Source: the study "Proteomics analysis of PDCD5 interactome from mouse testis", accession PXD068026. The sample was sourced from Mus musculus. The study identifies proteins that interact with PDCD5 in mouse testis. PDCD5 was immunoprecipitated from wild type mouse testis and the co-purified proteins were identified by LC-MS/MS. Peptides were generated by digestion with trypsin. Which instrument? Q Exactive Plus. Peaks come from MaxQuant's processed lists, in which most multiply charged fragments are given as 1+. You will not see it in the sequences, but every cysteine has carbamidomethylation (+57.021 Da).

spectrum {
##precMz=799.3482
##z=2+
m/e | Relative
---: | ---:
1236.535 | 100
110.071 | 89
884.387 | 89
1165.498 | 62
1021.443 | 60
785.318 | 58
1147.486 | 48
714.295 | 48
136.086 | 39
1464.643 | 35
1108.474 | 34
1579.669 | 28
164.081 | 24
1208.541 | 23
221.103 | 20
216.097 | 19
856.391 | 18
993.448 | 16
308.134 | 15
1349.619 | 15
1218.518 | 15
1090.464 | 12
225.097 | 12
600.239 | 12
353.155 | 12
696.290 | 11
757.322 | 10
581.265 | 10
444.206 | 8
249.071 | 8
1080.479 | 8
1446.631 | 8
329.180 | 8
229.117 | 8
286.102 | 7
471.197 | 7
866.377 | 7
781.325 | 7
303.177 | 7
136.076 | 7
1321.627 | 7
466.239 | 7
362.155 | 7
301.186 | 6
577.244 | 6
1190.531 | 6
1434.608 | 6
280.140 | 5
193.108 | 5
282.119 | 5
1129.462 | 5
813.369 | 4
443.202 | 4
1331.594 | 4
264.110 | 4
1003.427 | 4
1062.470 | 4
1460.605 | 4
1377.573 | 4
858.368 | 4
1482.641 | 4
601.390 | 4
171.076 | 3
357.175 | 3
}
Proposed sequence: [+26.0157]-HGSYENAVHSGALDD
How sure: likely, 70%
Neutral mass: 1596.682 Da
Peaks accounted for:
m/z 110.071: Imm-H
m/z 136.076: Imm-Y
m/z 136.086: a1
m/z 164.081: b1
m/z 193.108: a2
m/z 216.097: internal SGA
m/z 221.103: b2
m/z 225.097: internal HS
m/z 229.117: internal LD
m/z 249.071: y2
m/z 264.110: internal HSG-18
m/z 280.140: a3
m/z 282.119: internal HSG
m/z 308.134: b3
m/z 329.180: internal SGAL
m/z 353.155: internal HSGA
m/z 357.175: internal GALD
m/z 362.155: y3
m/z 443.202: a4
m/z 471.197: b4
m/z 577.244: y6
m/z 600.239: b5
m/z 696.290: y7-18
m/z 757.322: a7
m/z 785.318: b7
m/z 813.369: y8
m/z 856.391: a8
m/z 866.377: b8-18
m/z 884.387: b8
m/z 993.448: a9
m/z 1003.427: b9-18
m/z 1021.443: b9
m/z 1080.479: a10
m/z 1090.464: b10-18
m/z 1108.474: b10
m/z 1147.486: b11-18
m/z 1165.498: b11
m/z 1208.541: a12
m/z 1218.518: b12-18
m/z 1236.535: b12
m/z 1321.627: a13
m/z 1349.619: b13
m/z 1434.608: y14
m/z 1446.631: b14-18
m/z 1464.643: b14